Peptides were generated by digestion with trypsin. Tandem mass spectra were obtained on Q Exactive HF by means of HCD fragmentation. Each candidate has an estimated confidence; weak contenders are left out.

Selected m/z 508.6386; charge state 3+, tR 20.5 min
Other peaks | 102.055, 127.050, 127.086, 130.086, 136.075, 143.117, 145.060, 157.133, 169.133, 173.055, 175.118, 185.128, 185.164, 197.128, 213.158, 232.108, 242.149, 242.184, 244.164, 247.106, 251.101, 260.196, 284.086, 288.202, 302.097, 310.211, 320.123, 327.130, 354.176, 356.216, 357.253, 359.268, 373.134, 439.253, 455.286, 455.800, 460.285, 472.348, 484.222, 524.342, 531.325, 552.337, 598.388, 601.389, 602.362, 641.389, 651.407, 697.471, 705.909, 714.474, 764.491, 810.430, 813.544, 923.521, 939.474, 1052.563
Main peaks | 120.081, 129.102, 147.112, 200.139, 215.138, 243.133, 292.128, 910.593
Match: IEGDAKPVLELVLK
Reliability: very high
Calculated monoisotopic mass: 1522.8970 Da
Explained intensity: 66%
Backbone bonds with an ion: 10 of 13
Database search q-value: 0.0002
Residues the ladder does not order: G3-K6
Matched peaks:
102.055,imm E
129.102,y1-H2O
130.086,y1-NH3
147.112,y1
215.138,a2
242.184,y2-H2O
243.133,b2
260.196,y2
284.086,EGD-H2O internal
302.097,EGD internal
310.211,PVL internal
356.216,LEL internal
359.268,y3
373.134,EGDA internal
439.253,PVLE internal
455.286,VLEL internal
455.800,y8++
472.348,y4
552.337,PVLEL internal
601.389,y5
641.389,y12++
651.407,PVLELV internal
705.909,y13++
714.474,y6
810.430,b8
813.544,y7
910.593,y8
923.521,b9
1052.563,b10